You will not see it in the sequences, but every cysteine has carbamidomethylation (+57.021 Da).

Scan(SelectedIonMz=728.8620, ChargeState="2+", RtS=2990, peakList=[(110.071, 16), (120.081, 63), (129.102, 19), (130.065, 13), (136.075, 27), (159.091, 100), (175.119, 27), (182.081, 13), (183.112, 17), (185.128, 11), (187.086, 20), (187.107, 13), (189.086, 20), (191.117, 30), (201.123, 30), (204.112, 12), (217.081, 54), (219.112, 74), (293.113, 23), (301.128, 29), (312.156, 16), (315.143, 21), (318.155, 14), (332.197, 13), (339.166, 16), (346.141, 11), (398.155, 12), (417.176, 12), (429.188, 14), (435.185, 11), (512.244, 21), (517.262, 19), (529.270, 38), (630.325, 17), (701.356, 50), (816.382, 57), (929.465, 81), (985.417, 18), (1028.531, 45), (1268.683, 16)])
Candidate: GGWQVLDATPQER (near certain)
Matched intensity: 45%
Bond coverage: 8 of 12
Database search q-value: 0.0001
Neutral mass: 1455.709 Da
Cleavage: one end was not made by the enzyme
Residues whose order the peaks leave open: G1-W3, P10-E12
Peaks accounted for:
mz,ion
159.091,immonium W
929.465,y8
816.382,y7
701.356,y6
1028.531,y9
529.270,y4
301.128,b3
175.119,y1
512.244,y4-NH3
315.143,int(WQ)
630.325,y5
429.188,b4

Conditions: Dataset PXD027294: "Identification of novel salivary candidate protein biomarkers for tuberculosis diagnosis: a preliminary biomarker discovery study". The sample analysed here came from Homo sapiens. Experimental condition: material: saliva. Enzymatic digestion was performed using trypsin. The measurements used Q Exactive as the mass spectrometer and HCD for fragmentation.